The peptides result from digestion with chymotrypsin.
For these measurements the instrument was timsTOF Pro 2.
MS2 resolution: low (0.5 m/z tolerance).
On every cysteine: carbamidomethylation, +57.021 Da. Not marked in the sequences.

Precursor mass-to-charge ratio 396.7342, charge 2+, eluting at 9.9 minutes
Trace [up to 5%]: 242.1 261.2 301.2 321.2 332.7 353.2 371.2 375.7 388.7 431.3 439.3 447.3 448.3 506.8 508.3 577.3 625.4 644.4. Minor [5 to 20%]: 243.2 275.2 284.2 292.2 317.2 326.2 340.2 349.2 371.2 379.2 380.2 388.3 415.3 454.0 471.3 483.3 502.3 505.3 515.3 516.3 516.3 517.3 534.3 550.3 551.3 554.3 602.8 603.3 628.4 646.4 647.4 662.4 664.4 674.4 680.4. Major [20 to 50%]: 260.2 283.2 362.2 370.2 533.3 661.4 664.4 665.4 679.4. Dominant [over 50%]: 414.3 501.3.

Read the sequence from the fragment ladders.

Charge 2+ and m/z 396.7342 put the neutral mass of the precursor at 791.454 Da.

y series | from C-terminus | start H2O + H+ (19.018):
y2 260.2: +241.2 = perhaps K/Q + L/I (order unknown)
y3 317.2: +57.0 = G
y4 414.3: +97.1 = P
y5 501.3: +87.0 = S
y6 664.4: +163.1 = Y
From the end of the y ladder to the whole peptide (MH+): 128.1 = K/Q

b ions in order from the N-terminus, measured from a proton (1.007):
b2 292.2: +291.2 = perhaps C(+57.02) + M, or K/Q + Y (order unknown)
b3 379.2: +87.0 = S
b5 533.3: +154.1 = perhaps G + P (order unknown)
b6 661.4: +128.1 = K/Q
Mass difference, last b ion to MH+ minus H2O: 113.1 = L/I

The peptide matched here is KYSPGKL; its mass is calculated as 791.454 Da. Note that the steps do not separate L from I or K from Q.

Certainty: 0.99
Peaks accounted for: 243.2 -> y2-NH3, 260.2 -> y2, 275.2 -> b2-NH3, 292.2 -> b2, 317.2 -> y3, 362.2 -> b3-NH3, 379.2 -> b3, 380.2 -> b3 M+1, 414.3 -> y4, 415.3 -> y4 M+1, 483.3 -> y5-H2O, 501.3 -> y5, 502.3 -> y5 M+1, 515.3 -> b5-H2O, 516.3 -> b5-NH3, 533.3 -> b5, 534.3 -> b5 M+1, 644.4 -> b6-NH3, 646.4 -> y6-H2O, 661.4 -> b6, 664.4 -> y6